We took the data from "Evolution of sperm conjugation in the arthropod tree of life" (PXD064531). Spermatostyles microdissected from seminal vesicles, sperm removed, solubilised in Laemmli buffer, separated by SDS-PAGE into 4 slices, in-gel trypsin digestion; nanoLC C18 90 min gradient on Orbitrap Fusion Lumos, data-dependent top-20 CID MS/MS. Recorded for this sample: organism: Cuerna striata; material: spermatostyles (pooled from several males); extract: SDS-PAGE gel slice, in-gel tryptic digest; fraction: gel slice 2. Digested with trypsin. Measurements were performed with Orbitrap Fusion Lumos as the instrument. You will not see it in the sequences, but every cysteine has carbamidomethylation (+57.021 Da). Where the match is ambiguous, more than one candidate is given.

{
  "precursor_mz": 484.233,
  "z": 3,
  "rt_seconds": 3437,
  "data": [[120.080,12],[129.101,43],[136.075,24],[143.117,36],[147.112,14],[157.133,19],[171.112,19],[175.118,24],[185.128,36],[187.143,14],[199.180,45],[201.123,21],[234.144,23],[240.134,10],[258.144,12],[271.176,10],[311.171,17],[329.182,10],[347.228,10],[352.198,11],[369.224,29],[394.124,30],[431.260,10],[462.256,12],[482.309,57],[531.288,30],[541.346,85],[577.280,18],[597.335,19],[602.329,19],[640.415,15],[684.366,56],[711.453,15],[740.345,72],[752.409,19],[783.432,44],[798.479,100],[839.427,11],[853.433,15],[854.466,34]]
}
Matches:
* SKELEDM(ox)AGEVAR - 0.90
Calculated mass: 1449.6770 Da; Backbone bonds with an ion: 3 of 12; Source protein: Uncharacterized protein (g.37650, A0A1B6GP07); Stretches of unproven order: S1-M7, G9-A12
Assigned peaks:
175.118,y1
531.288,y5
602.329,y6